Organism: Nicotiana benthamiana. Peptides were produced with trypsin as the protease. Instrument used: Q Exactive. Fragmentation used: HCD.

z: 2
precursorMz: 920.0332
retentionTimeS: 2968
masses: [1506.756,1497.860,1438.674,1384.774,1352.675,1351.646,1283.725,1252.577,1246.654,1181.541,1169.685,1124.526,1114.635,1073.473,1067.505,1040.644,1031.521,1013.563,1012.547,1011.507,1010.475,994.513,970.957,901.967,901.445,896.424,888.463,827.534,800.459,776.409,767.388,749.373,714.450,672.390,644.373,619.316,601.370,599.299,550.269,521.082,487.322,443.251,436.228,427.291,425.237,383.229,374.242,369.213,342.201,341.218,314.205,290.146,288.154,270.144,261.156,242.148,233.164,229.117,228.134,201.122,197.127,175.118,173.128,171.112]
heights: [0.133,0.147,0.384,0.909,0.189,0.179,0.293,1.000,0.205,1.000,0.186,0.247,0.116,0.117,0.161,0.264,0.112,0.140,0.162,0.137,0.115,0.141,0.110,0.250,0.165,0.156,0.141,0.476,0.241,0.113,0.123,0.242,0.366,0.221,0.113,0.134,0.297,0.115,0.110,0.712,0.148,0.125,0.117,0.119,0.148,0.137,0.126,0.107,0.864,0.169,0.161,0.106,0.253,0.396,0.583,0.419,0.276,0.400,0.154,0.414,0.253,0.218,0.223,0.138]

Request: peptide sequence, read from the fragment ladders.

The precursor has m/z 920.0332 and charge 2+, which gives a neutral mass of 1838.052 Da.

For the y series, read from the C-terminus and start from water plus a proton (19.018):
y2 261.156: +242.138 = a gap that fits E + L/I, or K + N (order open)
y3 374.242: +113.086 = L/I
y4 487.322: +113.080 = L/I
y5 601.370: +114.048 = N
y6 714.450: +113.080 = L/I
y7 827.534: +113.084 = L/I
y9 1040.644: +213.110 = a gap that fits G + R, or N + V (order open)
y10 1169.685: +129.041 = E
y11 1283.725: +114.040 = N
y12 1384.774: +101.049 = T
y13 1497.860: +113.086 = L/I
Remaining mass between the last y ion and MH+: 341.20 = a stretch that the mass alone does not identify

Here is the b series, read from the N-terminus and starting from a proton (1.007):
b2 229.117: +228.110 = a gap that fits D + L/I, or E + V, or M + P (order open)
b3 342.201: +113.084 = L/I

From these steps alone: [228.110]LLTNE[213.110]LLNLL[242.138]. L stands for leucine or isoleucine, which have the same mass.

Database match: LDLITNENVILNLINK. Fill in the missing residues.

The gap of 228.110 is LD, calculated 228.111.
The gap of 213.110 is NV, calculated 213.111.
The gap of 242.138 is NK, calculated 242.138.
Its calculated mass is 1838.051 Da, and the precursor gives 1838.052.

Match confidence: confident
Fragment matches: y2 (261.156) | y3 (374.242) | y4 (487.322) | y5 (601.370) | y6 (714.450) | y7 (827.534) | y9 (1040.644) | y10 (1169.685) | y11 (1283.725) | y12 (1384.774) | y13 (1497.860) | b2 (229.117) | b3 (342.201) | b9-H2O (994.513) | a2 (201.122) | a3 (314.205) | internal ILN (341.218) | internal DLIT (443.251)
Probably mixed in: SISISVAGGGGGFGAAGGFGGR [z=2] - y1 (175.118) | b3 (288.154) | y4 (436.228) | y6 (550.269) | y12 (1010.475) | y13 (1067.505) | y14 (1124.526) | y15 (1181.541) | y16 (1252.577) | y17 (1351.646) | y18 (1438.674)